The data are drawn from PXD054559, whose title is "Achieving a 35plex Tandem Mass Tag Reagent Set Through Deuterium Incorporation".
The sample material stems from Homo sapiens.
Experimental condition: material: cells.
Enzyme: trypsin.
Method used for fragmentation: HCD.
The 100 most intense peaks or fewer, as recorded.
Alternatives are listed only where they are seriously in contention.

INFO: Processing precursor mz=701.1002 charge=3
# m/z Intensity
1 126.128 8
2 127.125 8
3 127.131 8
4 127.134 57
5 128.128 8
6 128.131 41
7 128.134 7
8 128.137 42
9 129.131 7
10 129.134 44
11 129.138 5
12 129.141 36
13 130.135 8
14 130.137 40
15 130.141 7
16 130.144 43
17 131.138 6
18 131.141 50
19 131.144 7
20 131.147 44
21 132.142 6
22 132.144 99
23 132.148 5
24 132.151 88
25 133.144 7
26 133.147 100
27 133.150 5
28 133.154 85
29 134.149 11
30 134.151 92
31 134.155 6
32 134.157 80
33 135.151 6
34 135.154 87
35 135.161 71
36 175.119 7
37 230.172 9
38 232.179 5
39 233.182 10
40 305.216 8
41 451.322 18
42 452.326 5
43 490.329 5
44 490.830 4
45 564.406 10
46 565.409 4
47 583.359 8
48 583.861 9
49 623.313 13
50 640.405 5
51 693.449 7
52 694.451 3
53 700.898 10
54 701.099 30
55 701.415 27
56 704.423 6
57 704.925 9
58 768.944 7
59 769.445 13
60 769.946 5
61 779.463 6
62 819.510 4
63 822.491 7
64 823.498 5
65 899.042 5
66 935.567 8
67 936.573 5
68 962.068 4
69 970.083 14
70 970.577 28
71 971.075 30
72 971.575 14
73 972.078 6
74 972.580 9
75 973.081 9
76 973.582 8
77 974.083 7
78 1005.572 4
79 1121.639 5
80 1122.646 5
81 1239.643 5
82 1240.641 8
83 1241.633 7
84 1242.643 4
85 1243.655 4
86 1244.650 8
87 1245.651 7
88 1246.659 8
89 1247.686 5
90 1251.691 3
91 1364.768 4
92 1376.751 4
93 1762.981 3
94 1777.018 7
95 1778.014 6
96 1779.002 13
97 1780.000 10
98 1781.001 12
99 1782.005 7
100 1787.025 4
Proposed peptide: [+304.2071]-K[+304.2071]LEGELEELK[+304.2071] picked at isotope +1
Match confidence: very high, 99%
Theoretical neutral mass: 2099.2660 Da | Explained intensity: 78% | Backbone bonds with an ion: 6 of 9 | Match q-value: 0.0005 | Protein: Myosin-14 (MYH14, Q7Z406) | Taxon: Homo sapiens | Observed mass: 2100.279 Da (M+1 peak) | Residues whose order the peaks leave open: K1-E3, G4-E5
Peak annotations: reporter ion at 133.147 | reporter ion at 132.144 | reporter ion at 134.151 | reporter ion at 132.151 | reporter ion at 135.154 | reporter ion at 133.154 | reporter ion at 134.157 | reporter ion at 135.161 | reporter ion at 127.134 | reporter ion at 131.141 | reporter ion at 129.134 | reporter ion at 131.147 | reporter ion at 130.144 | reporter ion at 128.137 | reporter ion at 128.131 | reporter ion at 130.137 | reporter ion at 129.141 | y1 at 451.322 | b8(2+) isotope at 769.445 | reporter ion at 134.149 | y2 at 564.406 | b7(2+) isotope at 704.925 | b5(2+) isotope at 583.861 | reporter ion at 128.128 | reporter ion at 127.131 | reporter ion at 126.128 | y5 at 935.567 | reporter ion at 130.135 | cleaved tag at 305.216 | reporter ion at 127.125 | b5(2+) at 583.359 | y3 at 693.449 | reporter ion at 130.141 | b8(2+) at 768.944 | reporter ion at 133.144 | y4 at 822.491 | reporter ion at 128.134 | reporter ion at 131.144 | reporter ion at 129.131 | reporter ion at 135.151 | reporter ion at 134.155 | reporter ion at 132.142 | reporter ion at 131.138 | b7(2+) at 704.423 | b8(2+) 2nd isotope at 769.946 | reporter ion at 129.138 | reporter ion at 132.148 | b3(2+) at 490.329 | y4 isotope at 823.498 | y5 isotope at 936.573 | y7 isotope at 1122.646 | y1 isotope at 452.326 | reporter ion at 133.150 | y7 at 1121.639 | y2 isotope at 565.409 | b3(2+) isotope at 490.830 | y3 isotope at 694.451